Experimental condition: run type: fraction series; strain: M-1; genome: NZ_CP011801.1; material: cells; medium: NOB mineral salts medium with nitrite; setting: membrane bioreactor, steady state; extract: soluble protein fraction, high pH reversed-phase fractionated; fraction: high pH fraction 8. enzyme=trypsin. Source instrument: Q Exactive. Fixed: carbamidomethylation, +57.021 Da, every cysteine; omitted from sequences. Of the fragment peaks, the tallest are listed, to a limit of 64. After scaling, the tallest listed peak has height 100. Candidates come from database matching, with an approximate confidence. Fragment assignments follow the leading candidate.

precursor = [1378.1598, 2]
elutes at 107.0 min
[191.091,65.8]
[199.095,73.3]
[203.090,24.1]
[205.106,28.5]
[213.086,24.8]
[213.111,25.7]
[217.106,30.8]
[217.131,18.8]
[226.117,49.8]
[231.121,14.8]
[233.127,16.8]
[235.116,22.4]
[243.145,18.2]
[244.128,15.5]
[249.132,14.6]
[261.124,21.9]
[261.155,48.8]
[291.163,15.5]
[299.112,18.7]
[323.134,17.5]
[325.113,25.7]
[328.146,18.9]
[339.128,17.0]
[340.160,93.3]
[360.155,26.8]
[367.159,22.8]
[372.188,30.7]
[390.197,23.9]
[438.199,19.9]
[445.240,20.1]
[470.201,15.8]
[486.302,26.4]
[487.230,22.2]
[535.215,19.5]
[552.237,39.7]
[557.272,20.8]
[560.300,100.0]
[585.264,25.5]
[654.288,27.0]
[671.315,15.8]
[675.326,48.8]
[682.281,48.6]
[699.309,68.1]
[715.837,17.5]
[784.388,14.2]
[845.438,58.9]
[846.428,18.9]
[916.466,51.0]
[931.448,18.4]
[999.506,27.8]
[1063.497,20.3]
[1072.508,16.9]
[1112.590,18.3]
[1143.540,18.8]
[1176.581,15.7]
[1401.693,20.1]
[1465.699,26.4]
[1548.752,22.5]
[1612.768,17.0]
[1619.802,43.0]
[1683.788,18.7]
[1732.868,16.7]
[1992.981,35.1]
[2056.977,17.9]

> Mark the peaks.
217.131 a2, 226.117 internal PGA, 243.145 y2-H2O, 244.128 y2-NH3, 261.155 y2, 340.160 internal PGAN, 360.155 b3, 367.159 internal PDPG, 372.188 y3-H2O, 390.197 y3, 438.199 internal PDPGA, 445.240 internal PYLA, 552.237 internal PDPGAN, 557.272 a6, 560.300 y5, 585.264 b6, 671.315 a7, 675.326 y6, 682.281 b7-NH3, 699.309 b7, 845.438 y8, 916.466 y9, 999.506 y10-CH4SO, 1063.497 y10, 1072.508 b10, 1112.590 y11-CH4SO, 1143.540 b11, 1176.581 y11, 1401.693 y14-CH4SO, 1465.699 y14, 1612.768 y15, 1619.802 y16-CH4SO, 1683.788 y16, 2056.977 y19

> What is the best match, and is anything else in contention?
  FPDPGANPYLAFSAMLM[+15.9949]AGLDGIENK: 98%

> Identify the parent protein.
Glutamine synthetase (glnA, A0A0K2G9R8), residues 360 to 385.

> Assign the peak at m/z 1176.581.
What appears at m/z 1176.581 is y11, namely the last 11 residues (LMAGLDGIENK), charge 1+.

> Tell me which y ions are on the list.
y2, y3, y5, y6, y8, y9, y10, y11, y14, y15, y16 and y19.